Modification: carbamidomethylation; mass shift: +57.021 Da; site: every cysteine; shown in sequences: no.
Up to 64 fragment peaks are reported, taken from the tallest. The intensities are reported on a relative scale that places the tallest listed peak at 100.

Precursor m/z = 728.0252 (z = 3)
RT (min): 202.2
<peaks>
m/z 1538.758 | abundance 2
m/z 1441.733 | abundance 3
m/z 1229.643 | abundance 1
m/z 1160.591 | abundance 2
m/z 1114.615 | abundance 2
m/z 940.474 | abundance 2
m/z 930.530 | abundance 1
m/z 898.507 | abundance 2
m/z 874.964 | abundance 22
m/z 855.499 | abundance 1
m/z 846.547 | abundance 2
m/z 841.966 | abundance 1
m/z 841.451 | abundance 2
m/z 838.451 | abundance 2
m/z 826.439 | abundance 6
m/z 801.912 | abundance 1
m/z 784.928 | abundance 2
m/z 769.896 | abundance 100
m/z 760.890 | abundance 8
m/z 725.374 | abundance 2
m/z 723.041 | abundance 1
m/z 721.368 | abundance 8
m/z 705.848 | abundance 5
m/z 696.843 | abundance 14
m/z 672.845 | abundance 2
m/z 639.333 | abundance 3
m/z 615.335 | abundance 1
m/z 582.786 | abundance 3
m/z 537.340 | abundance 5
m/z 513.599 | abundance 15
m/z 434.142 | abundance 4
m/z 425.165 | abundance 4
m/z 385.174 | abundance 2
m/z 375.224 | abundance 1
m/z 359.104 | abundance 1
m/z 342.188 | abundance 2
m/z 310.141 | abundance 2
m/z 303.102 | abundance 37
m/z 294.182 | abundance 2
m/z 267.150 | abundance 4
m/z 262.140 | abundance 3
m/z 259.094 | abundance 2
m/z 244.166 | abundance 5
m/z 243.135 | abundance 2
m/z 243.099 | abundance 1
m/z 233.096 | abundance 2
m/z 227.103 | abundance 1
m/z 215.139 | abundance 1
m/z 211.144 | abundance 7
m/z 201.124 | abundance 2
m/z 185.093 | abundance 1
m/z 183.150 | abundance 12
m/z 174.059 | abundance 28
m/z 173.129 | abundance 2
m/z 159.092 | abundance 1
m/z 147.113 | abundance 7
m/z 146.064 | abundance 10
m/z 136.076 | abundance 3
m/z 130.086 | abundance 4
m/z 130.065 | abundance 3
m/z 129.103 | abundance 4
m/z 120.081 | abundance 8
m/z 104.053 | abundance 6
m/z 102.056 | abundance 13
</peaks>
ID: [Acetyl]-MEMPLPPDDQELRNVIDK
Confidence: firm, 99%
Modifications: acetylation on the N-terminus
Calculated monoisotopic mass: 2181.0446 Da
Precursor error: +4.2 ppm
Matched intensity: 73%
Bonds covered: 12 of 17
Observed mass: 2181.054 Da
Fragment annotation: 102.056 (E immonium); 104.053 (M immonium); 129.103 (y1-H2O); 130.086 (y1-NH3); 146.064 (a1); 147.113 (y1); 174.059 (b1); 183.150 (int PL-CO); 211.144 (int PL); 215.139 (int EL-CO); 243.135 (int EL); 262.140 (y2); 303.102 (b2); 310.141 (int PPD); 342.188 (int MPL); 375.224 (y3); 425.165 (int PPDD); 434.142 (b3); 615.335 (y10++); 672.845 (y11++); 721.368 (y12++); 760.890 (y13-H2O++); 769.896 (y13++); 826.439 (y14++); 874.964 (y15++); 1114.615 (y9); 1229.643 (y10); 1441.733 (y12)

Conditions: Sample source (organism): Homo sapiens. Recorded for this sample: material: colorectal tissue, microdissected cells (FFPE); clinical group: adenoma. Digest: trypsin. Frag. method: HCD.